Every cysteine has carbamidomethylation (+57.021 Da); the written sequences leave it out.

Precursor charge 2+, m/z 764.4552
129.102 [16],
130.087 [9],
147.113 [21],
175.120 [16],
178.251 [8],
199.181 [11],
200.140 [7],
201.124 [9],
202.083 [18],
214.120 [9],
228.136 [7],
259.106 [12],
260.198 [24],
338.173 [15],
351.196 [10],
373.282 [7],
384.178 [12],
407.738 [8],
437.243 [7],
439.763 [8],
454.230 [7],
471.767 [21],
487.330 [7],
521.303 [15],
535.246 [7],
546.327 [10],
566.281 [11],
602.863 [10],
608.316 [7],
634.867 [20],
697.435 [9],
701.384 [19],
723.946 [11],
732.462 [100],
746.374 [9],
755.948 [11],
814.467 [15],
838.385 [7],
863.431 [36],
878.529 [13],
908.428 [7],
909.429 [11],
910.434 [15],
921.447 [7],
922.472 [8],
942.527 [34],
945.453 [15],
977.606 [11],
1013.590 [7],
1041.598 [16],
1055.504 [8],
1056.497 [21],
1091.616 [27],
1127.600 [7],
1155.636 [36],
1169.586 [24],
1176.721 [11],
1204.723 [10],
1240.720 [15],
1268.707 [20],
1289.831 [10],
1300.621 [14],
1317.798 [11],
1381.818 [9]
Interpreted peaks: 147.113 is y1, 260.198 is y2, 373.282 is y3, 487.330 is y4, 701.384 is b6, 351.196 is b6++, 814.467 is b7, 407.738 is b7++, 942.527 is b8, 471.767 is b8++, 1041.598 is b9, 521.303 is b9++, 1155.636 is b10, 1268.707 is b11, 634.867 is b11++, 1381.818 is b12, 129.102 is y1-H2O, 130.087 is y1-NH3, 697.435 is y6-NH3, 878.529 is b8-CH4SO, 1204.723 is b11-CH4SO, 732.462 is prec-CH4SO++, 755.948 is prec-NH3++
Assignment: RAVINM(+15.99)LQVNILK
Certainty: 0.99
PTMs: oxidation on M6 | Calculated mass: 1526.8967 Da | Precursor mass error: -0.5 ppm | Protein: Vitellogenin-6 (vit-6, P18948) | Species: Caenorhabditis elegans | Neutral mass: 1526.896 Da | Order not fixed by the main ion series: R1-M6

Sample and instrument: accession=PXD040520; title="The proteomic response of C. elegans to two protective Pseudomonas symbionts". Species: Caenorhabditis elegans. About 1,500 worms per replicate were lysed with SDS/guanidinium buffer, sonicated with glass beads, reduced, alkylated and digested by SP3. Label-free DDA HCD nanoLC-MS/MS used a 2 h gradient on a 50 cm C18 column with an Orbitrap Fusion Lumos. Protease: trypsin. Tandem mass spectra were obtained on Orbitrap Fusion Lumos by means of HCD fragmentation.